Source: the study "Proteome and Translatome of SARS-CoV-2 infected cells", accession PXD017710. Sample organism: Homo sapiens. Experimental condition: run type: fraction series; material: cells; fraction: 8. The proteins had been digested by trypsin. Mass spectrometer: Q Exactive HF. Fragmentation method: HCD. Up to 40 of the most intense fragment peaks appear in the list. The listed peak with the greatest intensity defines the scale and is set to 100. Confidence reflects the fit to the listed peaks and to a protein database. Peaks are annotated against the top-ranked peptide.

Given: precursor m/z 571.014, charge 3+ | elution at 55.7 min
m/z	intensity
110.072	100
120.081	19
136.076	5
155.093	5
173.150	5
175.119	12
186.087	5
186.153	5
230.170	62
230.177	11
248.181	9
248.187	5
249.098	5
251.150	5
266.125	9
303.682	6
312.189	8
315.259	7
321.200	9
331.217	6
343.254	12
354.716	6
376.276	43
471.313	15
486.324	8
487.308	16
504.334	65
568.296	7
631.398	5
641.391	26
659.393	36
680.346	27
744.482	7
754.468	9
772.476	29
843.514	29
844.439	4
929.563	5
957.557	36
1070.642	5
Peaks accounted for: 110.072 = Imm-H, 504.334 = y2, 230.170 = cleaved tag, 376.276 = y1, 957.557 = b7, 659.393 = b4, 772.476 = b5, 843.514 = b6, 641.391 = y3, 487.308 = y2-NH3, 471.313 = b2, 343.254 = b1, 321.200 = y3(2+), 266.125 = internal HQ, 486.324 = y2-H2O, 744.482 = a5, 315.259 = a1, 1070.642 = b8, 251.150 = internal LH, 929.563 = a7, 631.398 = a4, 186.087 = internal AN
Assignment: [TMT6plex]-LQTSLANLHQK[TMT6plex], secure
Share of listed intensity explained: 78%; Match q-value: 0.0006; Protein match: eIF-2-alpha kinase GCN2 (EIF2AK4, Q9P2K8); Location: 1558-1568; Organism: Homo sapiens; Order not shown by the fragments: T3-S4